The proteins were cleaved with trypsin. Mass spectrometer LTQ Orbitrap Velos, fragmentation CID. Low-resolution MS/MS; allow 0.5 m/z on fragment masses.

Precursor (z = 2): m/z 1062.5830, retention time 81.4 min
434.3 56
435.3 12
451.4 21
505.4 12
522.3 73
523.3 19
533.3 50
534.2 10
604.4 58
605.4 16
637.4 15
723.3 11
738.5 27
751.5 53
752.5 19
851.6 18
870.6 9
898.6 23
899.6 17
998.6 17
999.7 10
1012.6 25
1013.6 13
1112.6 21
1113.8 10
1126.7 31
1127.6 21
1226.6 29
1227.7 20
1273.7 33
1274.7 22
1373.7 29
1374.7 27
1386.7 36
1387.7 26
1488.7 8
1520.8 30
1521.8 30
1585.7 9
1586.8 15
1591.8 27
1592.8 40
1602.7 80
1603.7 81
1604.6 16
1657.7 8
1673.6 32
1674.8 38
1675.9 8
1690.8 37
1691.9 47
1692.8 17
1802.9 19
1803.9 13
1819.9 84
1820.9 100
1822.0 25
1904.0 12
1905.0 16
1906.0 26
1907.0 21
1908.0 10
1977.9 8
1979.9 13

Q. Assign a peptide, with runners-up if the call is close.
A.
1. [+304.2054]-EVAFFNNFLTDAK[+304.2054] (99%)

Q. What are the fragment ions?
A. b(11) M+1 (1603.7); b(11) (1602.7); y(2) (522.3); b(3) (604.4); b(1) (434.3); b(4) (751.5); b(2) (533.3); y(12) M+1 (1691.9); y(12) (1690.8); b(9) (1386.7); b(8) (1273.7); b(7) (1126.7); y(10) M+1 (1521.8); y(10) (1520.8); y(8) (1226.6); y(9) (1373.7); y(11) (1591.8); y(9) M+1 (1374.7); y(4) (738.5); b(9) M+1 (1387.7); b(6) (1012.6); b(5) (898.6); b(8) M+1 (1274.7); b(7) M+1 (1127.6); y(1) (451.4); y(7) (1112.6); y(8) M+1 (1227.7); y(2) M+1 (523.3); b(4) M+1 (752.5); y(5) (851.6); y(6) (998.6); b(5) M+1 (899.6); b(3) M+1 (605.4); y(3) (637.4); b(6) M+1 (1013.6); a(2) or y(2)-NH3 (505.4); b(1) M+1 (435.3); a(4) (723.3); y(6) M+1 (999.7); b(2) M+1 (534.2); b(11)-NH3 (1585.7)

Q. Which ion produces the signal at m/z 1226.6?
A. m/z 1226.6: y(8), the last 8 residues (NNFLTDAK), charge 1+.